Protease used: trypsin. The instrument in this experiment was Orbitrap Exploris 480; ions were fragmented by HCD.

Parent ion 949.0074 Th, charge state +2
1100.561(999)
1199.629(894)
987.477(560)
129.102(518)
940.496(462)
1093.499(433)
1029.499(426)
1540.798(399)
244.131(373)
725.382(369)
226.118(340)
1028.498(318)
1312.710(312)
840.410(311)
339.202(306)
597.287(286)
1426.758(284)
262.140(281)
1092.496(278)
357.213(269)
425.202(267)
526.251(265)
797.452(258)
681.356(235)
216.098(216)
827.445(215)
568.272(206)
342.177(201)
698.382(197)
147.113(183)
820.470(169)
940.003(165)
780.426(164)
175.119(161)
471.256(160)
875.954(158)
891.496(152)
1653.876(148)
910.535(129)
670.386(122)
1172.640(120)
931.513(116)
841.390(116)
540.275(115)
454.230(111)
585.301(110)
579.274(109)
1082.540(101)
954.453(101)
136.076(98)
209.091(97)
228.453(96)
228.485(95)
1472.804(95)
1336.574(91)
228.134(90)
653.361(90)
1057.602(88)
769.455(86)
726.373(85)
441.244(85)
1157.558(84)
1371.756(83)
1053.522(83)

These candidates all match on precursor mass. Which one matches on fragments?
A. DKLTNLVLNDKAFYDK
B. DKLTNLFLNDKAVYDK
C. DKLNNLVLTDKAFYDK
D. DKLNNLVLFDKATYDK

Pick D, DKLNNLVLFDKATYDK. Compare the matched b and y ions: 11 for A, 11 for B, 21 for C and 28 for D.

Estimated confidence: very strong, 99%
Assignments: 147.113 = y1, 262.140 = y2, 425.202 = y3, 526.251 = y4, 597.287 = y5, 725.382 = y6, 840.410 = y7, 987.477 = y8, 1100.561 = y9, 1199.629 = y10, 1312.710 = y11, 1426.758 = y12, 1540.798 = y13, 1653.876 = y14, 827.445 = y14(2+), 891.496 = y15(2+), 244.131 = b2, 357.213 = b3, 471.256 = b4, 585.301 = b5, 698.382 = b6, 797.452 = b7, 910.535 = b8, 1057.602 = b9, 1172.640 = b10, 1371.756 = b12, 1472.804 = b13, 875.954 = b15(2+), 129.102 = y1-H2O, 579.274 = y5-H2O, 226.118 = b2-H2O, 339.202 = b3-H2O, 454.230 = b4-NH3, 568.272 = b5-NH3, 681.356 = b6-NH3, 780.426 = b7-NH3, 670.386 = a6, 769.455 = a7, 940.003 = p-H2O(2+), 940.496 = p-NH3(2+), 228.134 = internal LN, 342.177 = internal LNN, 441.244 = internal NNLV, 136.076 = Imm-Y